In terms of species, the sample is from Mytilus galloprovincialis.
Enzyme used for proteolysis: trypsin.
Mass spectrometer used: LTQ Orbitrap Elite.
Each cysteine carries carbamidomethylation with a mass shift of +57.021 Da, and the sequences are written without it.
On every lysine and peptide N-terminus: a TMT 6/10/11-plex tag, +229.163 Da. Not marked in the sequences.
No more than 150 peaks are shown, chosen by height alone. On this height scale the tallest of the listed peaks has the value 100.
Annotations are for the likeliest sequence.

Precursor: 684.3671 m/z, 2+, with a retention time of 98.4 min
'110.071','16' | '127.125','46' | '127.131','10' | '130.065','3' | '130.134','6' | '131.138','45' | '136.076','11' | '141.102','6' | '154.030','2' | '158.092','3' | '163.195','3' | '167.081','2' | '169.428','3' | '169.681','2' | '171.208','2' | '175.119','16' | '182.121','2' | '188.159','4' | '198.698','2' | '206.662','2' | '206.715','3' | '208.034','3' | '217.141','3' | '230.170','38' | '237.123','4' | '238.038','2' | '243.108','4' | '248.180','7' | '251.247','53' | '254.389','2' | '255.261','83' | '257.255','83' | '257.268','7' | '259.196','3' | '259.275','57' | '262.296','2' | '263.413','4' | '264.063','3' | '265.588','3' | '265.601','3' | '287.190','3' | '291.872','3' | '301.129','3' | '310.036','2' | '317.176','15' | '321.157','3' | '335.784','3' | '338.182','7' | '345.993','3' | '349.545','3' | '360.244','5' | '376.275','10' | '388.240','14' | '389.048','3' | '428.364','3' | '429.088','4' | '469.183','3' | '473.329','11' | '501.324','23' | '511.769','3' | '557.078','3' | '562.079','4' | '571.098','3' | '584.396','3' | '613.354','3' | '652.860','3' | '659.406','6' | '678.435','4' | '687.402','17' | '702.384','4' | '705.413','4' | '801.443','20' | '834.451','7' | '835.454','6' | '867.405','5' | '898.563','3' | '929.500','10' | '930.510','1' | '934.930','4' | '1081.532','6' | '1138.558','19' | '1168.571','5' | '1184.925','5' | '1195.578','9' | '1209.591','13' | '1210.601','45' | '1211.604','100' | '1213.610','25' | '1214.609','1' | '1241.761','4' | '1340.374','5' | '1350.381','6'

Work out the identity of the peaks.
175.119 [y1 +R] | 338.182 [y2 +Y] | 867.405 [y6] | 1081.532 [y8 +TI] | 287.190 [b1 +G] | 388.240 [b2 +T] | 501.324 [b3 +I] | 687.402 [b4 +W] | 801.443 [b5 +N] | 929.500 [b6 +Q] | 158.092 [y1-NH3] | 321.157 [y2-NH3] | 259.196 [a1] | 360.244 [a2] | 473.329 [a3] | 659.406 [a4] | 136.076 [imm. Y] | 230.170 [intact tag] | 127.125 [reporter ion] | 127.131 [reporter ion] | 130.134 [reporter ion] | 131.138 [reporter ion] | 930.510 [b6 13C]

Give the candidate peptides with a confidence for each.
GTIWNQTYR (confident, 99%)

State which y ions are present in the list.
y1, y2, y6 and y8.

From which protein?
Uncharacterized protein (MGAL_10B053150, A0A8B6BKC2), residues 3115 to 3123.

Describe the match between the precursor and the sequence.
The theoretical m/z is 684.3671, which gives an error of 0.0 ppm.